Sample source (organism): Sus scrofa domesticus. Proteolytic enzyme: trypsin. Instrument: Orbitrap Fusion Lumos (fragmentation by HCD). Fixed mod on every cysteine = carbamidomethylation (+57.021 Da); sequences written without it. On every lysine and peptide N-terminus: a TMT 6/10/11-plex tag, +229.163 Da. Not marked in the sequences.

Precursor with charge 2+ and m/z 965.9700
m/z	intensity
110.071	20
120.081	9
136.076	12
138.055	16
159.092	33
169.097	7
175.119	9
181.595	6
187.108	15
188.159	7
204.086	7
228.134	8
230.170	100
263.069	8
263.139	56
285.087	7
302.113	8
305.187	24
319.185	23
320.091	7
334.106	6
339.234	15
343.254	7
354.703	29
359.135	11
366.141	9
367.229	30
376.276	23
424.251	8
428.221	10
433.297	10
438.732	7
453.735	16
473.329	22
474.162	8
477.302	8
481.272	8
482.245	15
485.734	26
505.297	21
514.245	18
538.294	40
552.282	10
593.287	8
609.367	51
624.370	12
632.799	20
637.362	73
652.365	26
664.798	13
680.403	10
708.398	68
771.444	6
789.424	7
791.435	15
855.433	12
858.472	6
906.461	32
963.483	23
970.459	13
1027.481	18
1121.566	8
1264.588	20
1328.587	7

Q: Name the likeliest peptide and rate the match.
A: HGGGVAM[Oxidation]DGWDVQIPF [99%]

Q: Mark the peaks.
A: 263.139: y2 | 367.229: b1 | 424.251: b2 | 481.272: b3 | 538.294: b4 | 637.362: b5 | 708.398: b6 | 855.433: b7 | 970.459: b8 | 485.734: b8²⁺ | 1027.481: b9 | 514.245: b9²⁺ | 1328.587: b11 | 664.798: b11²⁺ | 791.435: b7-CH4SO | 906.461: b8-CH4SO | 963.483: b9-CH4SO | 1264.588: b11-CH4SO | 339.234: a1 | 609.367: a5 | 680.403: a6 | 228.134: internal-GVA | 320.091: internal-M[Oxidation]DG | 334.106: internal-AM[Oxidation]D | 359.135: internal-DGW | 474.162: internal-DGWD | 110.071: imm H | 120.081: imm F | 159.092: imm W | 230.170: intact tag

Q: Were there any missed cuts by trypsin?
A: Zero.